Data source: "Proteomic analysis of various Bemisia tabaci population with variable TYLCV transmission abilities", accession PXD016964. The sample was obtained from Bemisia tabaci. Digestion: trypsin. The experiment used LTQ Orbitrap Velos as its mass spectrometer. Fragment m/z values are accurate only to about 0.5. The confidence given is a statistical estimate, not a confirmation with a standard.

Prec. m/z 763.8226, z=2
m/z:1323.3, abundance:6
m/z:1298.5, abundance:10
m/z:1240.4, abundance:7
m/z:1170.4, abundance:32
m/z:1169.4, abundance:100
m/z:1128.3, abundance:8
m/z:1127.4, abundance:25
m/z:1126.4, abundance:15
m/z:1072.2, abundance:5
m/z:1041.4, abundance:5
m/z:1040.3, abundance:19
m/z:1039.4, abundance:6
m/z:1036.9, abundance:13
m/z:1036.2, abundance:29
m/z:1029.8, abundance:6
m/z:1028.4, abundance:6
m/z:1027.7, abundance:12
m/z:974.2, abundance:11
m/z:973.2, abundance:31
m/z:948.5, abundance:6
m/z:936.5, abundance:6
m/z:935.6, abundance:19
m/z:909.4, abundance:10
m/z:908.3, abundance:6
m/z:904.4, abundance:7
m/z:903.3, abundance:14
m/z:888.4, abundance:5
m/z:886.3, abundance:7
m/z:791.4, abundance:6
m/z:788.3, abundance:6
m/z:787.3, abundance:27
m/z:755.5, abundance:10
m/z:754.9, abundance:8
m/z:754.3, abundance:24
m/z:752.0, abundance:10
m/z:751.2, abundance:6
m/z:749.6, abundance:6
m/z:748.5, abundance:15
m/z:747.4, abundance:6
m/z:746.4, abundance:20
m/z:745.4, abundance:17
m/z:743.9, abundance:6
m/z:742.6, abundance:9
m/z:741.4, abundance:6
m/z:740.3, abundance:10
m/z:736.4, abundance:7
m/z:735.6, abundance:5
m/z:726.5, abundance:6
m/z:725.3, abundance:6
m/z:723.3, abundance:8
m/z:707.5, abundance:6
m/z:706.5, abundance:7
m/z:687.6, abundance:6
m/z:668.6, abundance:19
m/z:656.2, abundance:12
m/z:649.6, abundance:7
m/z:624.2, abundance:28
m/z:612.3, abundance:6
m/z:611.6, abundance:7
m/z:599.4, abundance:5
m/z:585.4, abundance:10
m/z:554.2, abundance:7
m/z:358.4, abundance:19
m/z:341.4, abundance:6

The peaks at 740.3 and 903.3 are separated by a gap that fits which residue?
gap=163.0; residue=tyrosine (Y); residue mass=163.1

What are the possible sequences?
1) NNEPVWYGC(mmts)DVGK (very high)

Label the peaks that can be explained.
554.2 -> b5; 585.4 -> y10++; 624.2 -> y6; 723.3 -> b6-NH3; 740.3 -> b6; 741.4 -> b6 M+1; 754.9 -> p-H2O++; 787.3 -> y7; 788.3 -> y7 M+1; 886.3 -> b7-NH3; 903.3 -> b7; 904.4 -> b7 M+1; 973.2 -> y8; 974.2 -> y8 M+1; 1169.4 -> y10; 1170.4 -> y10 M+1; 1298.5 -> y11; 1323.3 -> b11

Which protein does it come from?
Bleomycin hydrolase (A0A7S5HG94), residues 372 to 384; it is shared, with other genes numbering 1.